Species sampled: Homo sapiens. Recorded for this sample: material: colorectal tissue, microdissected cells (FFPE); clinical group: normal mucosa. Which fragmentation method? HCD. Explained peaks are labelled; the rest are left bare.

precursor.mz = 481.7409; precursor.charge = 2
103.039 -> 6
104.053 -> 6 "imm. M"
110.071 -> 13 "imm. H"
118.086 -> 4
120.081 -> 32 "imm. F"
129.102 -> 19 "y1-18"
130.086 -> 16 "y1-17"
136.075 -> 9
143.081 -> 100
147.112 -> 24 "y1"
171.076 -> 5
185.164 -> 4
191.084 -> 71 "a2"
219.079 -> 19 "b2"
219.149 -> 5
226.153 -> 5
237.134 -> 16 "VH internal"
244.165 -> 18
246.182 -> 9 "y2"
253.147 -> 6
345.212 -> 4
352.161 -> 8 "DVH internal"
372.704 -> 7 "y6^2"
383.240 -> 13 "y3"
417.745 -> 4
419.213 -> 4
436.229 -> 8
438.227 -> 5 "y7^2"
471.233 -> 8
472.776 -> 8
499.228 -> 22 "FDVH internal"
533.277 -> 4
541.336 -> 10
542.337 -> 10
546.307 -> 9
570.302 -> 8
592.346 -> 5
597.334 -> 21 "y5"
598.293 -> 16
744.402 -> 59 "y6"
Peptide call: SMFDVHVK, 99%
Chemical formula: C43H67N11O12S
Backbone bonds with an ion: 6 of 7
From protein: Glycogen phosphorylase, brain form (PYGB, P11216)
Position in protein: 562-569
Taxon: Homo sapiens